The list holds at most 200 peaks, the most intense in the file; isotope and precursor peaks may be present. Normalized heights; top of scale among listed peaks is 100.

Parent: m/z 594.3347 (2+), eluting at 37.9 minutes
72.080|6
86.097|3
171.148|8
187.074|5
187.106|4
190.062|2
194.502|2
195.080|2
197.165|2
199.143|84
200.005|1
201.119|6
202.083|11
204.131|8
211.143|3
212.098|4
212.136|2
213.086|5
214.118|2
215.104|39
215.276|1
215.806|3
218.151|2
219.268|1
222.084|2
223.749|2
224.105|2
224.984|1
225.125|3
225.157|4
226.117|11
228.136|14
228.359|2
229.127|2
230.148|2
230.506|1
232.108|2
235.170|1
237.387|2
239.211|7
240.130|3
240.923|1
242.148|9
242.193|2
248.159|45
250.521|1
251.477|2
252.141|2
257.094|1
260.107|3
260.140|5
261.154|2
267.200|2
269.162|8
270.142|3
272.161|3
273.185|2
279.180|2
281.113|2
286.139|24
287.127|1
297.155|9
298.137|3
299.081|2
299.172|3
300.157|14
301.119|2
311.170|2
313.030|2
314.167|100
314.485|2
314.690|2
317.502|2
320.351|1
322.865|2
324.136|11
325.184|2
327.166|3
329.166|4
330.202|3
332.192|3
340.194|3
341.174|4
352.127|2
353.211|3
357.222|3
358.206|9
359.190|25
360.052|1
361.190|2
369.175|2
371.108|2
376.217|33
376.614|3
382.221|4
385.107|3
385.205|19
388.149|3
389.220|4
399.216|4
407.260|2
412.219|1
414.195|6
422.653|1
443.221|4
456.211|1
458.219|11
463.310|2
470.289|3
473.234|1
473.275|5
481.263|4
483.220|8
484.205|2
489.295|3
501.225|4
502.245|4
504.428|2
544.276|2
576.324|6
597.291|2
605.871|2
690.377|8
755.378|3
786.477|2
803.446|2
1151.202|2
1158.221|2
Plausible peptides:
  VVDALNSIQTK	almost certain
Elemental formula: C51H90N14O18; Calculated mass: 1186.6558 Da; Precursor mass error: -0.8 ppm; Bond coverage: 8 of 10; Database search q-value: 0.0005; Neutral mass: 1186.655 Da; Stretches of unproven order: T10-K11
Peak identities: b3 (314.17); b2 (199.14); y2 (248.16); y3 (376.22); y3-NH3 (359.19); VDA internal (286.14); b4 (385.21); IQ internal (242.15); y3-H2O (358.21); a2 (171.15); y6 (690.38); imm. V (72.08); y5 (576.32); DALN internal (414.20); NSIQ internal (443.22); y4 (489.30); imm. L/I (86.10); y2-H2O (230.15); y7 (803.45)

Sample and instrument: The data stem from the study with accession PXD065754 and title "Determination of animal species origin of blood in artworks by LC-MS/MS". Conditions of this sample: extract: tryptic peptide digest. Protease used: trypsin. These spectra were measured on timsTOF HT.